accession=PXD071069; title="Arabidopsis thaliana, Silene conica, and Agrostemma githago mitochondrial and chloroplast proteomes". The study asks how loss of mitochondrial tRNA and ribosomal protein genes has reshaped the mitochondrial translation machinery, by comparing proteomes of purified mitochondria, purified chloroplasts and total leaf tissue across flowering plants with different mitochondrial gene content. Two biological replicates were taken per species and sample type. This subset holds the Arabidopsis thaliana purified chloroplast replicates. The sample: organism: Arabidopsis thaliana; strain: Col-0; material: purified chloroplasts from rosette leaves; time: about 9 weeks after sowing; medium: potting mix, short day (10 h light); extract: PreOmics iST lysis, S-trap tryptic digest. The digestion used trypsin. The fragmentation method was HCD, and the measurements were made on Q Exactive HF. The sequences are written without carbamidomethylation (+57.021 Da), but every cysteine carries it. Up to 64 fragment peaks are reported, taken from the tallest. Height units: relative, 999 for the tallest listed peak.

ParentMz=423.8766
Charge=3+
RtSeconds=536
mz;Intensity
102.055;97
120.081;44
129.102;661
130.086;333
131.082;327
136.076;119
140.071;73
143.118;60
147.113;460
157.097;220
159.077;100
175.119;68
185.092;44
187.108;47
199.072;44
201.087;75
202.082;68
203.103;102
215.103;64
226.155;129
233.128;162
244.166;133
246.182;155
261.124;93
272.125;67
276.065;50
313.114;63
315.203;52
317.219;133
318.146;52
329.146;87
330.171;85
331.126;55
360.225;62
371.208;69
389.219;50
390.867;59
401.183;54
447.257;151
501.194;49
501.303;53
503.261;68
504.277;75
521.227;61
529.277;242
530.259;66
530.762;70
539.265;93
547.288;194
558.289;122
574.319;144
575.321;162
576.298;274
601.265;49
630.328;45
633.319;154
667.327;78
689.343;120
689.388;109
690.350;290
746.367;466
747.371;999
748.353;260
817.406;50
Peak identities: 147.113 = y1 +K, 246.182 = y2 +V, 360.225 = y3 +N, 447.257 = y4 +S, 576.298 = y5 +E, 226.155 = b2 +KP, 389.219 = b3 +Y, 547.288 = b5 +GT, 129.102 = y1-H2O, 130.086 = y1-NH3, 558.289 = y5-H2O, 817.406 = y8-CH4SO, 371.208 = b3-H2O, 529.277 = b5-H2O, 530.259 = b5-NH3, 630.328 = b6-CH4SO, 313.114 = int ESN-H2O, 318.146 = int PYG, 331.126 = int ESN, 102.055 = imm. E, 136.076 = imm. Y
Peptide: KPYGTM[Oxidation]ESNVK
Est. probability: 99%
Modifications: oxidation on M6
Elemental formula: C54H88N14O19S
Calculated monoisotopic mass: 1268.6071 Da
Cleavages seen: 8 of 10
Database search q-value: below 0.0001
Precursor neutral mass: 1268.608 Da